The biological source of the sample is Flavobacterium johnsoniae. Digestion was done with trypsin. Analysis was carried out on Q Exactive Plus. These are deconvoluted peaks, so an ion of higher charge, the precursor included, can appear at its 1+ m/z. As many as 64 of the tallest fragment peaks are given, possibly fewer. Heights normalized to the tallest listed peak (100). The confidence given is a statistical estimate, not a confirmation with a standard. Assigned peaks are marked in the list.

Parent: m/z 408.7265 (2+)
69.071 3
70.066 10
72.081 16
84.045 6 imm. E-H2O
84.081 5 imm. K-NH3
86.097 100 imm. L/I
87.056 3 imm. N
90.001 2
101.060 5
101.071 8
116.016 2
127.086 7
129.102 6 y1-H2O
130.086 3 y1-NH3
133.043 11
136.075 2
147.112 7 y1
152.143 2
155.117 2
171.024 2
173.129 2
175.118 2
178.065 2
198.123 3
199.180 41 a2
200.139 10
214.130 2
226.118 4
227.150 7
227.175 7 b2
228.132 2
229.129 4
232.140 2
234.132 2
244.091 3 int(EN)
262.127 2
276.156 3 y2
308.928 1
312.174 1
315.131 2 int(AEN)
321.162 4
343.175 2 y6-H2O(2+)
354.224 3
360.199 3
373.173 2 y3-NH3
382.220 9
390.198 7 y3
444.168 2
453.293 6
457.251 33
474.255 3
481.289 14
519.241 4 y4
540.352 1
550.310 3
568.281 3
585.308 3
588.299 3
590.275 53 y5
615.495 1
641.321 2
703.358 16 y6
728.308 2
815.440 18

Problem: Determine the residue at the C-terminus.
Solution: It is lysine (K).

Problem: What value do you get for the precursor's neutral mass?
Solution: 815.438 Da [(m/z − 1.00728) × 2].

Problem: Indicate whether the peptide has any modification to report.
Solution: No reportable modification.

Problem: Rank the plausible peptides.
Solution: IIAENEK
Est. probability: 0.99
Lower-ranked matches: none close

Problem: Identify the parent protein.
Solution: Septal ring factor EnvC, activator of murein hydrolases AmiA and AmiB (SAMN05444388_101879, A0A1M5HIX9), residues 182 to 188.